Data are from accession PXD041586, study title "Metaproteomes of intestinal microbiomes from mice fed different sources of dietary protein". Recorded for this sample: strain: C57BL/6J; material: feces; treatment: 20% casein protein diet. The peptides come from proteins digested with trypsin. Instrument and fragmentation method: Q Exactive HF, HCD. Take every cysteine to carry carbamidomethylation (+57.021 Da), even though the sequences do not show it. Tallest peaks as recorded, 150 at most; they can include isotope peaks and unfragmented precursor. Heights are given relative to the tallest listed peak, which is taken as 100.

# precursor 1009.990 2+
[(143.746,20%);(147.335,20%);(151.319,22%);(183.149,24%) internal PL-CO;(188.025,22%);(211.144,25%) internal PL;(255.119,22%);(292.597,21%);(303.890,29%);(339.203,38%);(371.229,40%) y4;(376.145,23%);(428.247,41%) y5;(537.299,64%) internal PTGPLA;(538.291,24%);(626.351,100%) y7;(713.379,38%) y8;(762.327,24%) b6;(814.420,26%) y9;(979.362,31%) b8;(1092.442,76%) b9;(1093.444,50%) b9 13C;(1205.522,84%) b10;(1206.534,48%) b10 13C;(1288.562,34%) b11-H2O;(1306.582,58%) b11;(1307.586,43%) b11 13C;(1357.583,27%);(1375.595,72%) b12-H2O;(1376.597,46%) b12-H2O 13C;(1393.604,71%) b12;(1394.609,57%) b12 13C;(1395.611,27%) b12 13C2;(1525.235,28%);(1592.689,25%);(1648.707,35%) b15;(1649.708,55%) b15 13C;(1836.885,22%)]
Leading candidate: YHGEQFCGLLTSPTGPLAA
Confidence: good
Modified residues: only the fixed ones
Formula: C90H135N23O28S
Monoisotopic mass: 2017.9568 Da
Matched intensity: 77%
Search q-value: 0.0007
Source protein: Mucin-2 (Fcgbp, E9Q9C6)
Residues: 1035-1053
Precursor neutral mass: 2017.965 Da